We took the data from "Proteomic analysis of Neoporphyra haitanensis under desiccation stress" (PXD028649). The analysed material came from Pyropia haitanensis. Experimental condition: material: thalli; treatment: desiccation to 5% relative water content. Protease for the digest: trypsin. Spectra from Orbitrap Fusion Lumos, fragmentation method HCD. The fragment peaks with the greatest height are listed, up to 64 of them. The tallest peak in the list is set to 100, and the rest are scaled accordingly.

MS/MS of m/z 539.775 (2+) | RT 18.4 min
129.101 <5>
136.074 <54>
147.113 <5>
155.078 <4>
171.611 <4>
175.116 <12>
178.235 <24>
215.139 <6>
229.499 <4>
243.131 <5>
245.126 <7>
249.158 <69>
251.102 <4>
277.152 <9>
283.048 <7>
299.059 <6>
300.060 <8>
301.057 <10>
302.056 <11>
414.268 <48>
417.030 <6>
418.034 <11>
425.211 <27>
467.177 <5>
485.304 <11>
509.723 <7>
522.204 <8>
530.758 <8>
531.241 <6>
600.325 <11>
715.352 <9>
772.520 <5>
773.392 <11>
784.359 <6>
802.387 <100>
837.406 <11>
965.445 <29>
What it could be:
#1 LYSDDAPGLK, probability 99%
Modifications: none; Calculated mass: 1077.5342 Da; Share of listed intensity explained: 63%; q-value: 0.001; Protein: Uncharacterized protein (I4F81_002785, A0ACC3BS05); Order not shown by the fragments: P7-L9
Fragment ions:
129.101 <5> [y1-H2O]
136.074 <54> [Imm-Y]
147.113 <5> [y1]
155.078 <4> [n/a]
171.611 <4> [n/a]
175.116 <12> [n/a]
178.235 <24> [n/a]
215.139 <6> [n/a]
229.499 <4> [n/a]
243.131 <5> [n/a]
245.126 <7> [n/a]
249.158 <69> [a2]
251.102 <4> [int. YS]
277.152 <9> [b2]
283.048 <7> [n/a]
299.059 <6> [n/a]
300.060 <8> [n/a]
301.057 <10> [n/a]
302.056 <11> [n/a]
414.268 <48> [y4]
417.030 <6> [n/a]
418.034 <11> [n/a]
425.211 <27> [n/a]
467.177 <5> [n/a]
485.304 <11> [y5]
509.723 <7> [n/a]
522.204 <8> [n/a]
530.758 <8> [precursor-H2O^2+]
531.241 <6> [n/a]
600.325 <11> [y6]
715.352 <9> [y7]
772.520 <5> [n/a]
773.392 <11> [n/a]
784.359 <6> [n/a]
802.387 <100> [y8]
837.406 <11> [n/a]
965.445 <29> [y9]